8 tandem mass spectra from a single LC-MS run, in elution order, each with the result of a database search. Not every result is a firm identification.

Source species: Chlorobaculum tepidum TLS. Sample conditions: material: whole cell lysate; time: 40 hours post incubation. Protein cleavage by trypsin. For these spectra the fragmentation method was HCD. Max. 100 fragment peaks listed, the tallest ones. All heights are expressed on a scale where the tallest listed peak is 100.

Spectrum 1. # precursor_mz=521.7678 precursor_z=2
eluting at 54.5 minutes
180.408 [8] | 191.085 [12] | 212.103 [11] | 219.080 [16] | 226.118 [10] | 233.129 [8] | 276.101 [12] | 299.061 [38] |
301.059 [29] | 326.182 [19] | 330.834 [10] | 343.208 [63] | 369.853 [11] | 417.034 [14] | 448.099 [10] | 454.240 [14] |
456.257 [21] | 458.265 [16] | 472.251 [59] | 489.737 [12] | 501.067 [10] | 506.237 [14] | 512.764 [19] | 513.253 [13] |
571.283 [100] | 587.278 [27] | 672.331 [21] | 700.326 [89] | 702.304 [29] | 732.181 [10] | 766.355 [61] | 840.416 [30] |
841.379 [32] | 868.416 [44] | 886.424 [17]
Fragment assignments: 343.208 is y3 +PAR | 472.251 is y4 +E | 587.278 is y5 +D | 702.304 is y6 +D | 456.257 is b4 | 571.283 is b5 +D | 700.326 is b6 +E | 868.416 is b8 +PA | 326.182 is y3-17 | 454.240 is y4-18 | 841.379 is y7-17 | 672.331 is a6 | 840.416 is a8 | 512.764 is p-18^2 | 513.253 is p-17^2
Best candidate: ALRDDEPAR
Confidence: high
PTMs: none
Error: +0.7 ppm
Protein match: Glycosyl hydrolase, family 65 (CT0838, Q8KE52)
Taxon: Chlorobaculum tepidum
Order not shown by the fragments: A1-R3, P7-A8

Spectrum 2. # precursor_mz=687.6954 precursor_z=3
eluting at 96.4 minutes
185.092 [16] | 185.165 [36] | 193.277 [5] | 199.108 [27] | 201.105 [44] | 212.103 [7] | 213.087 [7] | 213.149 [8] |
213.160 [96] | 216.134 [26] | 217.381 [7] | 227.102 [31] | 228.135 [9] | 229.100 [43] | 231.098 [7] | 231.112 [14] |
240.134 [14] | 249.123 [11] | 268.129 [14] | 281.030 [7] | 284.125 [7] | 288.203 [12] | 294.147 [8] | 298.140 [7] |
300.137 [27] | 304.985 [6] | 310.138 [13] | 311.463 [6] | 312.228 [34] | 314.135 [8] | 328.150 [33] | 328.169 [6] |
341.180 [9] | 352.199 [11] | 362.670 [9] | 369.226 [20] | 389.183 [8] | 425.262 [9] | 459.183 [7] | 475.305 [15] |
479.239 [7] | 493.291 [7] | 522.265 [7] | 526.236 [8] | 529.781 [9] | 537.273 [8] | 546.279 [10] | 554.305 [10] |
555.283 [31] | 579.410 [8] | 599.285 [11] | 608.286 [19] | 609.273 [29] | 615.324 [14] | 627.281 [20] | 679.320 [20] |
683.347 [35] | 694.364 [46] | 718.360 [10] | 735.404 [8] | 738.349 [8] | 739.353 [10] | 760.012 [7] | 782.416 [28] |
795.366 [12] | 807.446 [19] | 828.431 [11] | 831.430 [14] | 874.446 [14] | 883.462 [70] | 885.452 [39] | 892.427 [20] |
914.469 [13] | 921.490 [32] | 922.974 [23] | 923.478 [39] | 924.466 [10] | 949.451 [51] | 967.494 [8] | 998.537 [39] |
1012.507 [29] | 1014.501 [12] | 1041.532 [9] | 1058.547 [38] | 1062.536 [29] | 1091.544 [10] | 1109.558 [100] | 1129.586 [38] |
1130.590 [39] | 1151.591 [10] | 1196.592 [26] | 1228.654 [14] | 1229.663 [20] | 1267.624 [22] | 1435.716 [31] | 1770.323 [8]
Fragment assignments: 369.226 is y3 +PPR | 694.364 is y6 +PNN | 807.446 is y7 +L | 921.490 is y8 +N | 1058.547 is y9 +H | 529.781 is y9^2 | 1129.586 is y10 +A | 1228.654 is y11 +V | 874.446 is y16^2 | 922.974 is y17^2 +P | 216.134 is b2 +SK | 352.199 is y3-17 | 1041.532 is y9-17 | 199.108 is b2-17 | 914.469 is b9-17 | 923.478 is y17^2 13C | 1130.590 is y10 13C | 1229.663 is y11 13C
Best candidate: SKPSTMSLVAHNLPNNPPR as its M+1 isotope
Confidence: high
PTMs: none
Protein match: Sulfite reductase, dissimilatory-type, beta subunit (dsrB-1, Q8KE39)
Taxon: Chlorobaculum tepidum
Order not shown by the fragments: S1-K2, S4-L8, P14-N16, P17-R19

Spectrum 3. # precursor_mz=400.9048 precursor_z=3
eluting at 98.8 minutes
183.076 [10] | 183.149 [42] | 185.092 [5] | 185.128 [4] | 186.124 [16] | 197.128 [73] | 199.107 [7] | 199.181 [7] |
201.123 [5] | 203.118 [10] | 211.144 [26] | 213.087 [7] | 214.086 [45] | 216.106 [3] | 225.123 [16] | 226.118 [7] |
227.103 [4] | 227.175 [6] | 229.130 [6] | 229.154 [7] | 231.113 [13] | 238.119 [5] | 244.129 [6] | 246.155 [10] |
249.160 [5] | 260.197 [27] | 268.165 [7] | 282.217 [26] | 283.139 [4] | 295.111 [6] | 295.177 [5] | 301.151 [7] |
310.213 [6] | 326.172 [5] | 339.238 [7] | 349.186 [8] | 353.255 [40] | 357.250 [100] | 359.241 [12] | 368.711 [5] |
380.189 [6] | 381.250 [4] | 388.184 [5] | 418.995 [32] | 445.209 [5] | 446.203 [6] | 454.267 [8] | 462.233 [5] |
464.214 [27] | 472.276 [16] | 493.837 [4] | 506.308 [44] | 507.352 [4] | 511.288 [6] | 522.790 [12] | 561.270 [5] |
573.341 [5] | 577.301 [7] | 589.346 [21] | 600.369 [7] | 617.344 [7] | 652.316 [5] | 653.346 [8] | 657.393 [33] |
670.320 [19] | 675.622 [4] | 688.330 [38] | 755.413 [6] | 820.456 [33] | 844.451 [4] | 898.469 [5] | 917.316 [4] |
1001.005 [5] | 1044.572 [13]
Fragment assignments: 260.197 is y2 +LK | 357.250 is y3 +P | 472.276 is y4 +D | 600.369 is y5 +K | 657.393 is y6 +G | 820.456 is y7 +Y | 185.128 is b2 +AL | 268.165 is b3 +T(-18.01) | 381.250 is b4 +L | 844.451 is b8 | 339.238 is y3-18 | 454.267 is y4-18 | 353.255 is a4 | 301.151 is int. GKD | 310.213 is int. LT(-18.01)L | 326.172 is int. DPL | 349.186 is int. YGK | 464.214 is int. YGKD
Best candidate: ALT(-18.01)LYGKDPLK
Confidence: fairly high
PTMs: dehydration on T3
Error: +1.0 ppm
Protein match: Heat shock protein, Hsp20 family (CT1970, Q8KB28)
Taxon: Chlorobaculum tepidum
Order not shown by the fragments: A1-L2, L10-K11

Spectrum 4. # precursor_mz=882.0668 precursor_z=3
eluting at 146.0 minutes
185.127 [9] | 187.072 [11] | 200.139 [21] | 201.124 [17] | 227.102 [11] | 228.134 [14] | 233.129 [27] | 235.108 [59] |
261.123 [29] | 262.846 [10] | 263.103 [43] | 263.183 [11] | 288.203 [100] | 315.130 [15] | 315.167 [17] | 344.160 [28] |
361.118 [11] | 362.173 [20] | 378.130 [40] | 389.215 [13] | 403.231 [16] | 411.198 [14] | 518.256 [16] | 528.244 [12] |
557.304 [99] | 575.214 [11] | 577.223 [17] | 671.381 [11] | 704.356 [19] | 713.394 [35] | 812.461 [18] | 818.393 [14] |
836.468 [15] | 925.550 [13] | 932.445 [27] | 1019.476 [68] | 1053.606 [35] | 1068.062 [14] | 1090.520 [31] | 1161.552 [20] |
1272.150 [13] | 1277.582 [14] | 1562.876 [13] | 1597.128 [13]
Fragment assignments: 288.203 is y2 +IR | 403.231 is y3 +D | 518.256 is y4 +D | 704.356 is y6 +SV | 818.393 is y7 +N | 932.445 is y8 +N | 1019.476 is y9 +S | 1090.520 is y10 +A | 1161.552 is y11 +A | 263.103 is b2 +DF | 378.130 is b3 +D | 577.223 is b6 +AGA | 235.108 is a2 | 187.072 is int. DA | 200.139 is int. LN-28 | 201.124 is int. SL | 228.134 is int. LN | 315.130 is int. DAGA | 315.167 is int. SLN
Best candidate: DFDAGASLNISEFDAASNNSVDDIR as its M+1 isotope
Confidence: high
PTMs: none
Protein match: DNA polymerase III subunit gamma/tau (dnaZX, Q8KCT6)
Taxon: Chlorobaculum tepidum
Order not shown by the fragments: D1-F2, A4-A6, S7-D14, S20-V21, I24-R25

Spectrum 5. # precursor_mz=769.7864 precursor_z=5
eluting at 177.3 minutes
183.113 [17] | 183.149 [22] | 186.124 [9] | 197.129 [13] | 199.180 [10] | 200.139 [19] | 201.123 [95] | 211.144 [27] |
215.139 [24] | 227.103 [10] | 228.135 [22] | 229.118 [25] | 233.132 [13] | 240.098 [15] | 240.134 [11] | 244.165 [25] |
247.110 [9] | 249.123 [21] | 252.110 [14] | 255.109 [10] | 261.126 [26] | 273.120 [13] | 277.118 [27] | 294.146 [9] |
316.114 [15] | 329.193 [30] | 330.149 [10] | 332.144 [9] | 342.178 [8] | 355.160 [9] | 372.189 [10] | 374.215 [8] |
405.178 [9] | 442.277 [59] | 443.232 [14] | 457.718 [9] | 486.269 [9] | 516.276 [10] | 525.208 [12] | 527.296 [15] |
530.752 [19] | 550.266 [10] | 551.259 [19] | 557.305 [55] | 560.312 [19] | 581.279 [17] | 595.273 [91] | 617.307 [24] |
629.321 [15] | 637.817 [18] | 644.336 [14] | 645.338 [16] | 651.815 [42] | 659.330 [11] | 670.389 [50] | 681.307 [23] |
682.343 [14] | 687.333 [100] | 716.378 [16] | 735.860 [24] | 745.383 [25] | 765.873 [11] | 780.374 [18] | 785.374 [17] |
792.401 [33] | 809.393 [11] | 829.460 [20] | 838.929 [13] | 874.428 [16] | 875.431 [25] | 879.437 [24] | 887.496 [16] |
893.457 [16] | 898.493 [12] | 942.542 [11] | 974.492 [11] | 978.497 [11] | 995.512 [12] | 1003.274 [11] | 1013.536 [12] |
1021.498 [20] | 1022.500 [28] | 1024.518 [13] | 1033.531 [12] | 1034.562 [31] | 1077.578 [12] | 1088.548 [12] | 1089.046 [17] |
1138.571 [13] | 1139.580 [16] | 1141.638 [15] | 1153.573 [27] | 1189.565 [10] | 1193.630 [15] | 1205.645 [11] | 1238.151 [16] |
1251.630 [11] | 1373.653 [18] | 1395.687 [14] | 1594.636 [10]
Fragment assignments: 550.266 is y4 | 681.307 is y5 +M | 780.374 is y6 +V | 893.457 is y7 +L | 629.321 is y10^2 +HNL | 765.873 is y13^2 +ASD | 879.437 is y15^2 +NL | 252.110 is b2 +HN | 551.259 is b5 +EVA | 785.374 is b7 +PH | 530.752 is b9^2 +QF | 595.273 is b10^2 +E | 651.815 is b11^2 +I | 1373.653 is b12 +A | 687.333 is b12^2 | 735.860 is b13^2 +P | 792.401 is b14^2 +I | 486.269 is y4-64 | 617.307 is y5-64 | 716.378 is y6-64 | 829.460 is y7-64 | 942.542 is y8-64 | 342.178 is int. QVN | 405.178 is int. QFE
Best candidate: HNEVAPHQFEIAPIFEQVNLASDHNLLVMEVM(+15.99)R as its M+1 isotope
Confidence: fairly high
PTMs: oxidation on M32
Protein match: Glutamine synthetase (glnA, Q8KCK4)
Taxon: Chlorobaculum tepidum
Order not shown by the fragments: H1-N2, E3-A5, P6-H7, Q8-F9, F15-V18, N19-L20, A21-D23, H24-L26, E30-R33

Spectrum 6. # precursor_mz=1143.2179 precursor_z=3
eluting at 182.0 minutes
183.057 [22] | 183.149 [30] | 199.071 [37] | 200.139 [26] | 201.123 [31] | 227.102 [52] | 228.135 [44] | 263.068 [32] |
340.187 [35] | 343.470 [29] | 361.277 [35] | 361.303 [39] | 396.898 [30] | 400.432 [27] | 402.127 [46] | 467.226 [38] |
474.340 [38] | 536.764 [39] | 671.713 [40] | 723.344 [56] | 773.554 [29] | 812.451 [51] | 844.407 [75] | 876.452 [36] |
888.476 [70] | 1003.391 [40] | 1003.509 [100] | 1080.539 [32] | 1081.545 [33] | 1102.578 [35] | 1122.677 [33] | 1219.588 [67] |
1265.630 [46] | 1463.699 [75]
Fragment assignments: 888.476 is y8 | 1003.509 is y9 +D | 1102.578 is y10 +V | 1265.630 is y11 +Y | 228.135 is b2 +NI | 536.764 is b9^2 | 1219.588 is b10 +F | 723.344 is b12^2 +PE | 844.407 is b14^2 +IE | 1463.699 is b25^2 | 200.139 is a2 | 227.102 is int. PE | 263.068 is int. DM(+15.99) | 340.187 is int. PEI
Best candidate: NIVHEVHQDFPEIELVDM(+15.99)YVDNAAMQVVR as its M+1 isotope
Confidence: fairly high
PTMs: oxidation on M18
Protein match: 3-isopropylmalate dehydrogenase (leuB, P59028)
Taxon: Chlorobaculum tepidum
Order not shown by the fragments: N1-I2, V3-D9, P11-E12, I13-E14, L15-M18, N22-M25, Q26-R29

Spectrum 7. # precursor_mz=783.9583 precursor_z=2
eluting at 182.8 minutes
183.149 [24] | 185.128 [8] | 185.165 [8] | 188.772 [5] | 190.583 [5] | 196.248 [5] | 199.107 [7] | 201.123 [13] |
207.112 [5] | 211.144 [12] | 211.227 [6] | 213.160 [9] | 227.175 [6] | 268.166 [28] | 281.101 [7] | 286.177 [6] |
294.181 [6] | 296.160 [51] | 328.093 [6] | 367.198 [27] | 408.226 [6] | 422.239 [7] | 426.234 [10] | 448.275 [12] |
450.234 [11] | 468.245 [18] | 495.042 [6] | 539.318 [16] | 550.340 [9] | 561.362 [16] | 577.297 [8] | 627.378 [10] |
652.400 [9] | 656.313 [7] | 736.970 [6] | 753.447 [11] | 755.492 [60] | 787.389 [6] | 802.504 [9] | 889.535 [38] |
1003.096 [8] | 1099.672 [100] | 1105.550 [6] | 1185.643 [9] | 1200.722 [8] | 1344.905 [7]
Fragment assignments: 448.275 is y4 | 561.362 is y5 +I | 802.504 is y7 +QI | 889.535 is y8 +S | 1099.672 is y10 +PI | 550.340 is y10^2 | 1200.722 is y11 +T | 296.160 is b3 +(-18.01)-EAI | 367.198 is b4 +A | 468.245 is b5 +T | 627.378 is y12-18^2 | 450.234 is b5-18 | 268.166 is a3 | 183.149 is int. PI-28 | 185.128 is int. AI | 199.107 is int. TP | 201.123 is int. IS | 211.144 is int. PI | 227.175 is int. II | 286.177 is int. IAT | 426.234 is int. PISQ | 539.318 is int. PISQI | 652.400 is int. PISQII
Best candidate: (-18.01)-EAIATPISQIITSIK
Confidence: medium

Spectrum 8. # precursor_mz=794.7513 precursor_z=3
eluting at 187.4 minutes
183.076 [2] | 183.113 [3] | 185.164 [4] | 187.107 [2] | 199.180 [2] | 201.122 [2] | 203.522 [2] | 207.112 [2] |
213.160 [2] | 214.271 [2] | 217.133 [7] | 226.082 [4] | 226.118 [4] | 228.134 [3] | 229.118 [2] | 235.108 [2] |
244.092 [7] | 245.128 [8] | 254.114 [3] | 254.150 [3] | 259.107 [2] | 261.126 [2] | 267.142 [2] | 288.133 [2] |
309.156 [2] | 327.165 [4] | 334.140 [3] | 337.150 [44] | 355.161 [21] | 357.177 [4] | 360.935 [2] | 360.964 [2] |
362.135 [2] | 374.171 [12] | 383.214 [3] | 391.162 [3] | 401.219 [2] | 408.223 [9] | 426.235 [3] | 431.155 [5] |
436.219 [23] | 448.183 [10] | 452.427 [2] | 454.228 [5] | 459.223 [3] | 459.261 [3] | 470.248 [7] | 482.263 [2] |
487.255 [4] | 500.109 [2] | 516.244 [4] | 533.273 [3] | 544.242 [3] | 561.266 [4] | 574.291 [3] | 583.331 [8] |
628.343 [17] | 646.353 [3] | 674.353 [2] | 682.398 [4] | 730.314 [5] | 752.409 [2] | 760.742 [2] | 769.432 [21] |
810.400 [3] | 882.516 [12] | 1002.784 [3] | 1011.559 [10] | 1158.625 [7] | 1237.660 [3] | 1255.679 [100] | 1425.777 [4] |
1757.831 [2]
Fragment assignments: 383.214 is y3 +AHR | 470.248 is y4 +S | 583.331 is y5 +I | 682.398 is y6 +V | 769.432 is y7 +S | 882.516 is y8 +I | 1011.559 is y9 +E | 1158.625 is y10 +F | 1255.679 is y11 +P | 628.343 is y11^2 | 1425.777 is y13 +GI | 183.076 is b2 +(-18.01)-EA | 254.114 is b3 +A | 355.161 is b4 +T | 454.228 is b5 +V | 810.400 is b8 +LNE | 752.409 is y7-17 | 1237.660 is y11-18 | 337.150 is b4-18 | 436.219 is b5-18 | 226.118 is a3 | 327.165 is a4 | 426.235 is a5 | 183.113 is int. TV-18 | 185.164 is int. VL-28 | 187.107 is int. SV | 201.122 is int. TV | 213.160 is int. VL | 217.133 is int. PF-28 | 226.082 is int. NE-18 | 228.134 is int. LN | 244.092 is int. NE | 245.128 is int. PF | 334.140 is int. EFG | 357.177 is int. LNE | 374.171 is int. PFE | 391.162 is int. NEF | 448.183 is int. NEFG | 487.255 is int. IPFE | 574.291 is int. PFEIS
Best candidate: (-18.01)-EAATVLNEFGIPFEISVISAHR
Confidence: medium